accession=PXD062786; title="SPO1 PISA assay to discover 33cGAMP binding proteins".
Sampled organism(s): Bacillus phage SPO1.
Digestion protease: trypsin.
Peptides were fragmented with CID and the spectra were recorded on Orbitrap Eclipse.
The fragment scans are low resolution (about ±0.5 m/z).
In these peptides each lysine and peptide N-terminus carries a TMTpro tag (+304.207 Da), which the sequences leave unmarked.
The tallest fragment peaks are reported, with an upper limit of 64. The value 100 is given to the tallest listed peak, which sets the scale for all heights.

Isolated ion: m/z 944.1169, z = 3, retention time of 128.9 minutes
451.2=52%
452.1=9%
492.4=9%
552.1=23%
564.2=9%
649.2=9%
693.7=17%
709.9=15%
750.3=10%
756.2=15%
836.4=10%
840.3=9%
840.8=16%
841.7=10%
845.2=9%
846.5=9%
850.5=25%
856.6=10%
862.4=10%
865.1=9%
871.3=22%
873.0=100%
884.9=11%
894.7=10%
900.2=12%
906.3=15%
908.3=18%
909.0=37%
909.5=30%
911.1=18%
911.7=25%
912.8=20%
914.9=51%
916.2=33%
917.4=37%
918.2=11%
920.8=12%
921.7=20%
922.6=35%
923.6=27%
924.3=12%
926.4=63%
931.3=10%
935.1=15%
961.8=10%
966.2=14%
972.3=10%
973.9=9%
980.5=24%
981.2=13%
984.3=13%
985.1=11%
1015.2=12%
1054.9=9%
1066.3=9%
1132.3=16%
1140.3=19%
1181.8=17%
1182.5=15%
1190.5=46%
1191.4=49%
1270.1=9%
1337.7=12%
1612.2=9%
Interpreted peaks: 451.2 y1 | 552.1 y2 | 756.2 y4 | 871.3 y5 | 984.3 y6 | 845.2 y12++ | 693.7 b9++ | 850.5 b12++ | 924.3 b13++ | 980.5 b14++ | 1066.3 b16++ | 1190.5 b18++ | 908.3 b5-NH3 | 914.9 b13-H2O++ | 1140.3 b17++ or y17-H2O++ | 452.1 y1 isotope
Candidate: NNTM(diox)QTDEDINSFIDGM(ox)TK
P(correct): 0.35
Runners-up: something unlisted (confidence 0.65)
Precursor neutral mass: 2829.329 Da